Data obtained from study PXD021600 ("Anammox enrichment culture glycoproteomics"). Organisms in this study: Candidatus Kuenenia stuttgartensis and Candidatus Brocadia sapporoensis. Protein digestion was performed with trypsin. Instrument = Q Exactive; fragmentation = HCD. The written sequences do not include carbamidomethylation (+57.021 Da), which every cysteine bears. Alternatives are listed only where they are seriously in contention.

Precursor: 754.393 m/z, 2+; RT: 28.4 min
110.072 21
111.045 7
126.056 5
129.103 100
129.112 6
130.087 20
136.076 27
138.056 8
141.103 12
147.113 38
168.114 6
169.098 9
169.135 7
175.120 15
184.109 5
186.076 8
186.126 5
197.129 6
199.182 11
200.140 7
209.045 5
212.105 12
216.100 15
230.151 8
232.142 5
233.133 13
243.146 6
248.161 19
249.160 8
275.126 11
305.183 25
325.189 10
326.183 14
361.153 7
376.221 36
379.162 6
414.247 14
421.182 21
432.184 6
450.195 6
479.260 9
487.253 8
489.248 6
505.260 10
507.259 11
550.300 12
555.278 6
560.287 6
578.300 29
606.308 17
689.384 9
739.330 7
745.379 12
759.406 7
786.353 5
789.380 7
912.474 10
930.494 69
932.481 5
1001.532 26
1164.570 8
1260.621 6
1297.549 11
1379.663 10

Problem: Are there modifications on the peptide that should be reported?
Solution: No modification to report.

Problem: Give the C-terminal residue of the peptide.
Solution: Lysine, written K.

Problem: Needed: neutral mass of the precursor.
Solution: The expression (m/z − 1.00728) × 2 evaluates to 1506.771 Da.

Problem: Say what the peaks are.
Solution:
147.113  y1 +K
248.161  y2 +T
305.183  y3 +G
376.221  y4 +A
505.260  y5 +E
606.308  y6 +T
930.494  y9 +PNL
1001.532  y10 +A
1164.570  y11 +Y
1379.663  y14 +GGT
186.126  b2 +KG
243.146  b3 +G
507.259  b5 +TY
578.300  b6 +A
789.380  b8 +PN
1260.621  b13
129.103  y1-H2O
130.087  y1-NH3
230.151  y2-H2O
487.253  y5-H2O
912.474  y9-H2O
168.114  b2-H2O
169.098  b2-NH3
326.183  b4-H2O
489.248  b5-H2O
560.287  b6-H2O
479.260  a5
550.300  a6
745.379  p-H2O^2+
184.109  int PN-CO
212.105  int PN
216.100  int GGT
325.189  int PNL
379.162  int GGTY
555.278  int PNLTE
136.076  Y immonium

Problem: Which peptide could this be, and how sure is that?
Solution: KGGTYAPNLTEAGTK 99%

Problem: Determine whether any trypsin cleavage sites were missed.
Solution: Count: 1. Location: after K1.

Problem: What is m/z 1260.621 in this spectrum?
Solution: m/z 1260.621: b13, the first 13 residues (KGGTYAPNLTEAG), charge 1+.

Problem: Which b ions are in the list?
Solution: b2, b3, b5, b6, b8 and b13.